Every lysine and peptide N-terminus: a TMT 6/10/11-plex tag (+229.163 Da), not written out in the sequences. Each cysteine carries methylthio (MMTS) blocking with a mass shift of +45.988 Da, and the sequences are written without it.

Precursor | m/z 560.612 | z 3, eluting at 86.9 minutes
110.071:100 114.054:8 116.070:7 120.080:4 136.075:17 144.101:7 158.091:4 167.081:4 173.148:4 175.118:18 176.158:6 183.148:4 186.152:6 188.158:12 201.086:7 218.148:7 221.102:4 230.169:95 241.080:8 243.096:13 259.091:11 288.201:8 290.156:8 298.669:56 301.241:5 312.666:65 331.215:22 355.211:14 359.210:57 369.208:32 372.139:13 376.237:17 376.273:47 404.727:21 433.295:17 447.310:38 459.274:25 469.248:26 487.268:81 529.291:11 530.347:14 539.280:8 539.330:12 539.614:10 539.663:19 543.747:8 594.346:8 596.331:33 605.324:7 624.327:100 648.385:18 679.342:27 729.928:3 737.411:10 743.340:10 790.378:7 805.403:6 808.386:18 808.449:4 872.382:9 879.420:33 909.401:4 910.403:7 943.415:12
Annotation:
y1	376.27
y2	447.31
y3	594.35
y4	743.34
y5	872.38
y6	943.42
b1	359.21
b2	487.27
b3	624.33
b3++	312.67
b4	737.41
b4++	369.21
b5	808.45
b5++	404.73
b6++	469.25
b7++	543.75
y3-CH4SO	530.35
y4-CH4SO	679.34
y5-CH4SO	808.39
y6-CH4SO	879.42
a1	331.22
a2	459.27
a3	596.33
precursor-CH4SO+++	539.28
internal AE	201.09
imm(H)	110.07
intact tag	230.17
precursor-CH4SO+++ 13C	539.61
Sequence: EQHIAECM[+15.9949]AK
Assignment confidence: 0.99
Next best: nothing close
Mods: oxidation on M8; Calculated mass: 1678.8247 Da; Explained intensity: 71%; Bond coverage: 9 of 9; Protein: Large ribosomal subunit protein mL64 (Gadd45gip1, Q5XJW2); Residues: 118-127; Taxon: Rattus norvegicus; Precursor neutral mass: 1678.814 Da; Order not shown by the fragments: none

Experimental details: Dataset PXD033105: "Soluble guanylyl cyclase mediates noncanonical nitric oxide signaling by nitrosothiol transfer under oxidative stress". Species in the dataset: Mus musculus and Rattus norvegicus. Proteolysis: trypsin. Data acquired on Q Exactive HF.